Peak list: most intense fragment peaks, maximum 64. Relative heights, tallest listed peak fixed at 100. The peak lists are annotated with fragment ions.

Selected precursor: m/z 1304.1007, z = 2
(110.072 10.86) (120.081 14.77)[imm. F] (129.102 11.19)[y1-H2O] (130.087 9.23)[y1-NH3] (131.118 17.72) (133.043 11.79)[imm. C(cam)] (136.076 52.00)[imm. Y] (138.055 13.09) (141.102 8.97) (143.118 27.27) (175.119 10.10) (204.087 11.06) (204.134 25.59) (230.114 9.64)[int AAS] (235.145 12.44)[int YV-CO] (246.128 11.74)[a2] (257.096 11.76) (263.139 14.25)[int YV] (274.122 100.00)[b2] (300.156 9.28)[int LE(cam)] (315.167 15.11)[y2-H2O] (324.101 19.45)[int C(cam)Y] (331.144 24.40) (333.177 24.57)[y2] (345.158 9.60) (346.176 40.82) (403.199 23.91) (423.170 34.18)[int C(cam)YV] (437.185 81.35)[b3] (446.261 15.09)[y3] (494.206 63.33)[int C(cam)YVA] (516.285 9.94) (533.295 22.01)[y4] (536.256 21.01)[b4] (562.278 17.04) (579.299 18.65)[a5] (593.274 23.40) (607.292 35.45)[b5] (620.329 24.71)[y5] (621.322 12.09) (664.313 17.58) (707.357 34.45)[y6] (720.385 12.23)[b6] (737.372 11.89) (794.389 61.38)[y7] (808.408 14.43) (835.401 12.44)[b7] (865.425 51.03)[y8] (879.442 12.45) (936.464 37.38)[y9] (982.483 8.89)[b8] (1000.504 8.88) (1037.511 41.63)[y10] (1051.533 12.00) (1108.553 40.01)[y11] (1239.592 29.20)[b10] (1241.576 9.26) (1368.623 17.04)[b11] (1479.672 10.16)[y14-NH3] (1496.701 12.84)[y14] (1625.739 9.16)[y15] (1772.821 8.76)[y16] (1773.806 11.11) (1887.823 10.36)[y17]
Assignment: LC(cam)YVALDFEQEMATAASSSSLE(cam)K
ID confidence: 60%
Alternatives: LC(cam)YVALDFEQEMATAASSSSLEK(cam) (15%)

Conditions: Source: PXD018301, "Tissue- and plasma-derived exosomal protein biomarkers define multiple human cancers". The study covers Homo sapiens and Mus musculus. Recorded for this sample: strain: 4T1 (breast cancer cell line); material: exosomes from cell culture supernatant; extract: sequential ultracentrifugation, tryptic digest. Proteolytic enzyme: trypsin. Fragmented by HCD.